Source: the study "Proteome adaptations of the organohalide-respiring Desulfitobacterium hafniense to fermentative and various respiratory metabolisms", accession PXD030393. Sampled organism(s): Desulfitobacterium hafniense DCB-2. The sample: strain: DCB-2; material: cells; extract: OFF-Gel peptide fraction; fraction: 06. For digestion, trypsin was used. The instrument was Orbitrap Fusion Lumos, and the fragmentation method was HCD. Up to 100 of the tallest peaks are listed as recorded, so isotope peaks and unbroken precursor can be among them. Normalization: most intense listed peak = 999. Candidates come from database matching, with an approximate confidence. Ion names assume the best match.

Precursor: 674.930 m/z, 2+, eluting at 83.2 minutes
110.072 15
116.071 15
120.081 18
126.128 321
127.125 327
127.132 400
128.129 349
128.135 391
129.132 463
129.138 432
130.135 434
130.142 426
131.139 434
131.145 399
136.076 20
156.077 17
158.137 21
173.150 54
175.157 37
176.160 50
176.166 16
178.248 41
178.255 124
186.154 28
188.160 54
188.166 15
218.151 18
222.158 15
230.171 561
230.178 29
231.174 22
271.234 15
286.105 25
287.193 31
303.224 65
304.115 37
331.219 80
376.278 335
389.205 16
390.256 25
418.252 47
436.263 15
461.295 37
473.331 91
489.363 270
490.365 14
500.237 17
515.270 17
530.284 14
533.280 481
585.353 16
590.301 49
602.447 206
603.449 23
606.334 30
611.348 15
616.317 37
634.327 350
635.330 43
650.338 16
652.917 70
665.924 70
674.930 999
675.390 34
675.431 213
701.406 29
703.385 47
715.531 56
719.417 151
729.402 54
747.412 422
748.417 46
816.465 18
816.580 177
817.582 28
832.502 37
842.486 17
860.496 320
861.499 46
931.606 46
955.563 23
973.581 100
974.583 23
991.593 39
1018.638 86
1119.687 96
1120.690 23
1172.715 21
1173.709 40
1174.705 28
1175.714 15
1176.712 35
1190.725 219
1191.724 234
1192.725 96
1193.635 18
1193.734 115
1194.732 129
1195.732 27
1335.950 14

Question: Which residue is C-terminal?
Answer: K (lysine).

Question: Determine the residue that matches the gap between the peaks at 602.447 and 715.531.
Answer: The gap comes to 113.084. The residue that fits is leucine or isoleucine (L/I), residue mass 113.084.

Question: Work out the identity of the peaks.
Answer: 376.278 -> y1; 489.363 -> y2; 602.447 -> y3; 715.531 -> y4; 816.580 -> y5; 931.606 -> y6; 1018.638 -> y7; 331.219 -> b1; 418.252 -> b2; 533.280 -> b3; 634.327 -> b4; 747.412 -> b5; 860.496 -> b6; 973.581 -> b7; 515.270 -> b3-18; 616.317 -> b4-18; 729.402 -> b5-18; 842.486 -> b6-18; 955.563 -> b7-18; 303.224 -> a1; 390.256 -> a2; 606.334 -> a4; 719.417 -> a5; 832.502 -> a6; 665.924 -> prec-18(2+); 674.930 -> prec(2+); 286.105 -> int. SDT-18; 304.115 -> int. SDT; 230.171 -> tag ion; 126.128 -> reporter ion; 127.125 -> reporter ion; 127.132 -> reporter ion; 128.129 -> reporter ion; 128.135 -> reporter ion; 129.132 -> reporter ion; 129.138 -> reporter ion; 130.135 -> reporter ion; 130.142 -> reporter ion; 131.139 -> reporter ion; 131.145 -> reporter ion; 231.174 -> tag ion iso1; 490.365 -> y2 iso1; 603.449 -> y3 iso1; 635.330 -> b4 iso1; 675.431 -> prec(2+) iso1; 748.417 -> b5 iso1; 817.582 -> y5 iso1; 861.499 -> b6 iso1; 974.583 -> b7 iso1

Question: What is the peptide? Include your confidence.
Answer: (+229.16)-TSDTIILK(+229.16)
ID confidence: 99%